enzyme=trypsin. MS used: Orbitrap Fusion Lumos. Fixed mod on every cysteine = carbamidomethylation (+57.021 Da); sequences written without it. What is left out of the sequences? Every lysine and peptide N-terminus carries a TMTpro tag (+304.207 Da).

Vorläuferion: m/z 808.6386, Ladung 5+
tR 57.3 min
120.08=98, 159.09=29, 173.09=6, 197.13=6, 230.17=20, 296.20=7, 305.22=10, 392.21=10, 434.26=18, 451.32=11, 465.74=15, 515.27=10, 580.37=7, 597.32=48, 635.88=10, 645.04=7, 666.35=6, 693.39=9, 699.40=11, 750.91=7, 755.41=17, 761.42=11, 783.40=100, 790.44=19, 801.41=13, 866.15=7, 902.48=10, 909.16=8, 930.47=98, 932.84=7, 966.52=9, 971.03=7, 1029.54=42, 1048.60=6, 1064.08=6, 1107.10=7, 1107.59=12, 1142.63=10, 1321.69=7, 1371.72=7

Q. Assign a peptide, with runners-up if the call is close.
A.
* EYWFVLTAENLSWYKDDEEKEK (near certain, 99%)

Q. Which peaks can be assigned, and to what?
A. 120.08: Imm-F, 159.09: Imm-W, 173.09: int TA, 305.22: intact tag, 434.26: b1, 451.32: y1, 580.37: y2, 597.32: b2, 635.88: y5^2, 645.04: y8^3, 693.39: y6^2, 699.40: y9^3, 750.91: y7^2, 755.41: a3, 761.42: y10^3, 783.40: b3, 790.44: y11^3, 866.15: y13^3, 902.48: a4, 909.16: y14^3, 930.47: b4, 932.84: y15^3, 966.52: y16^3, 1029.54: b5, 1048.60: y9^2, 1142.63: b6